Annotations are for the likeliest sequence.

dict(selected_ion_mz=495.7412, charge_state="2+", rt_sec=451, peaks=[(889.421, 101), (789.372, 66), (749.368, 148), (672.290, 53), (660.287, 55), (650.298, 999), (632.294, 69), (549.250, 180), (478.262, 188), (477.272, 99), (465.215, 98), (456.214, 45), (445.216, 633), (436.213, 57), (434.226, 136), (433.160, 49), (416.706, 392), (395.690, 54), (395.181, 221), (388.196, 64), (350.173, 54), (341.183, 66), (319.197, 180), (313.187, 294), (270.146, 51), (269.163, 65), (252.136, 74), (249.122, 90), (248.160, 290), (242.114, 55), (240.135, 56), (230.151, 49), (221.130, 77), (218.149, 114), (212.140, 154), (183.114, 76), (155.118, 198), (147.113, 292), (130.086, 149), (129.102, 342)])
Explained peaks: y1 +K at 147.113 | y2 +A at 218.149 | y3 +T at 319.197 | y4 +D at 434.226 | y5 +D at 549.250 | y6 +T at 650.298 | y7 +V at 749.368 | y8++ +T[Dehydrated] at 416.706 | y9 +G at 889.421 | y9++ at 445.216 | b3 +TGT[Dehydrated] at 242.114 | b4 +V at 341.183 | b7 +TDD at 672.290 | y1-H2O at 129.102 | y1-NH3 at 130.086 | y6-H2O at 632.294 | y9-H2O++ at 436.213 | a4 at 313.187 | internal-T[Dehydrated]V-CO at 155.118 | internal-T[Dehydrated]V at 183.114 | internal-GT[Dehydrated]V at 240.135
Call: TGT[Dehydrated]VTDDTAK
P(correct): 0.50
Close rivals: T[Dehydrated]GTVTDDTAK, 0.40

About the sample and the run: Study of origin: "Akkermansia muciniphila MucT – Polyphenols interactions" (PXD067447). The sample was prepared from Akkermansia muciniphila ATCC BAA-835. Sample details: strain: MucT (ATCC BAA-835); material: cells; medium: basal medium; treatment: vehicle control; time: 21 h. Enzyme: trypsin. These are HCD spectra acquired on Orbitrap Exploris 480.